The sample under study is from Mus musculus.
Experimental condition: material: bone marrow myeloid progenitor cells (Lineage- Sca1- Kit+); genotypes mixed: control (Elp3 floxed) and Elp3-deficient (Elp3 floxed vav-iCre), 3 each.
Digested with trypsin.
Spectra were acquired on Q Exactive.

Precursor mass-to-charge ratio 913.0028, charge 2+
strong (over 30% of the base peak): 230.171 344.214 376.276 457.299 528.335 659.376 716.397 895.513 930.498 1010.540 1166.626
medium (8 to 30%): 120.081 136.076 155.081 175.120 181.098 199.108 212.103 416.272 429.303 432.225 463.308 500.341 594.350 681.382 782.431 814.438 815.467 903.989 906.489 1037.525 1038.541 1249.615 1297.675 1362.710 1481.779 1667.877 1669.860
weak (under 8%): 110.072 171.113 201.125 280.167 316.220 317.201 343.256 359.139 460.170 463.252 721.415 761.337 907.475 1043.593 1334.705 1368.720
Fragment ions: {"y1": 376.276, "y2": 463.308, "y3": 594.350, "y4": 681.382, "y5": 782.431, "y6": 895.513, "y7": 1010.540, "y9": 1166.626, "y10": 1297.675, "y11": 1368.720, "y12": 1481.779, "b1": 344.214, "b2": 457.299, "b3": 528.335, "b4": 659.376, "b5": 716.397, "b6": 815.467, "b7": 930.498, "b11": 1362.710, "a1": 316.220, "a2": 429.303, "a3": 500.341, "a11": 1334.705, "precursor-H2O²⁺": 903.989, "intact tag": 230.171}
Candidates, best first:
- [TMT6plex]-NLAMGVN[Deamidated]LTSMSK[TMT6plex] (high)
PTMs: a TMT 6/10/11-plex tag on the N-terminus, deamidation on N7 and a TMT 6/10/11-plex tag on K13
Molecular formula: C72[13C]8H139N17[15N]2O24S2
Calculated monoisotopic mass: 1823.9891 Da
Precursor mass error: +1.1 ppm
Bond coverage: 12 of 12
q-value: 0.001
Taxon: Mus musculus
Stretches of unproven order: none